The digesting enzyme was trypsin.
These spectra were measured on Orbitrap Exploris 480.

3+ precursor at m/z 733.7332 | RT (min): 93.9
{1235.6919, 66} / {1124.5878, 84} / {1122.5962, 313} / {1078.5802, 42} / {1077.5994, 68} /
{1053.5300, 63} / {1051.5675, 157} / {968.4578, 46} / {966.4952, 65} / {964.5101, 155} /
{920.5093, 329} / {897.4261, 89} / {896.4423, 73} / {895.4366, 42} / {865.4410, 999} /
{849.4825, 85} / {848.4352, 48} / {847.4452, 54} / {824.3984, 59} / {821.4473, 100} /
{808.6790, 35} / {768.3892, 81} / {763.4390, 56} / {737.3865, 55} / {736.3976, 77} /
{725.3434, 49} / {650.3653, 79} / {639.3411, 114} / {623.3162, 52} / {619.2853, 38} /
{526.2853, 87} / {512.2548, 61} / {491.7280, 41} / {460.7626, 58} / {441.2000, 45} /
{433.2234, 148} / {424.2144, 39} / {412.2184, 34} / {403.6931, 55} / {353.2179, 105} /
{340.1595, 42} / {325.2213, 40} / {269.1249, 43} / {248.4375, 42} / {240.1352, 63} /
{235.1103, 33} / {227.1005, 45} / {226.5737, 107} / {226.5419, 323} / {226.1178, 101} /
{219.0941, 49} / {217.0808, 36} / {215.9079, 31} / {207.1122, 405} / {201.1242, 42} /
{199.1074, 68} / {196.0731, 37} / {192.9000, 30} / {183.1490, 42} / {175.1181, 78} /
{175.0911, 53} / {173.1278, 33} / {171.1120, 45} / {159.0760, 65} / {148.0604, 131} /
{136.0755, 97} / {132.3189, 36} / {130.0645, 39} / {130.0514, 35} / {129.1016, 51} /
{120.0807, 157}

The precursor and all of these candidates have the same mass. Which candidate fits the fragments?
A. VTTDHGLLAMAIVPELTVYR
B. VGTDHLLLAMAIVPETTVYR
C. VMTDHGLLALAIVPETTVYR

VGTDHLLLAMAIVPETTVYR, labeled B. Ion types: b and y; matched: 2 for A, 16 for B and 11 for C.

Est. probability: 99%
Annotated peaks:
m/z 129.1016: a2+
m/z 136.0755: imm(Y)
m/z 159.0760: internal GT
m/z 173.1278: internal TV-CO
m/z 175.1181: y1+
m/z 199.1074: internal PE-CO
m/z 201.1242: internal TV
m/z 217.0808: internal TD
m/z 227.1005: internal PE
m/z 240.1352: b3-H2O+
m/z 424.2144: y7-H2O++
m/z 433.2234: y7++
m/z 460.7626: b9++
m/z 526.2853: b10++
m/z 623.3162: b6+
m/z 639.3411: y5+
m/z 736.3976: b7+
m/z 768.3892: y6+
m/z 849.4825: b8+
m/z 865.4410: y7+
m/z 920.5093: b9+
m/z 964.5101: y8+
m/z 1051.5675: b10+
m/z 1077.5994: y9+
m/z 1122.5962: b11+
m/z 1235.6919: b12+